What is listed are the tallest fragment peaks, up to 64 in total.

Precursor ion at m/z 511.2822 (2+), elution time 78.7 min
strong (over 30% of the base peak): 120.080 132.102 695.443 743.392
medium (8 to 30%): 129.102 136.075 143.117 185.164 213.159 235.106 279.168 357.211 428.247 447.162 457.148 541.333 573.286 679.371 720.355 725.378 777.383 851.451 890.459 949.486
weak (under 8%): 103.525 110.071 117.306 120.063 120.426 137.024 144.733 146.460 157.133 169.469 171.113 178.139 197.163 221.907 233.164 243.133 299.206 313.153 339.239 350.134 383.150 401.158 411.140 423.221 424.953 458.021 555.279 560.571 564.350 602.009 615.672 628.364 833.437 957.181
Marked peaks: 132.102 (y1) | 279.168 (y2) | 851.451 (y7) | 171.113 (b2) | 299.206 (b3) | 428.247 (b4) | 541.333 (b5) | 628.364 (b6) | 743.392 (b7) | 890.459 (b8) | 833.437 (y7-H2O) | 725.378 (b7-H2O) | 143.117 (a2) | 243.133 (int EL) | 350.134 (int SDF) | 120.080 (Imm-F)
Assignment: GLKELSDFL
Assignment confidence: 99%
PTMs: none; Explained intensity: 54%; Bond coverage: 7 of 8; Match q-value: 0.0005; Measured neutral mass: 1020.550 Da; Order taken from the database: G1-L2

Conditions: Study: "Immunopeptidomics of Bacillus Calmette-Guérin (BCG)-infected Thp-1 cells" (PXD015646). Experimental condition: organism: Homo sapiens infected with Mycobacterium bovis BCG; strain: THP-1; material: macrophage-like cells (PMA-differentiated); treatment: infection with BCG-GFP; extract: HLA class I-bound peptides (W6/32 immunoprecipitation); fraction: pooled odd HPLC fractions. These peptides were analyzed without prior protease digestion. Acquired on Orbitrap Fusion Lumos.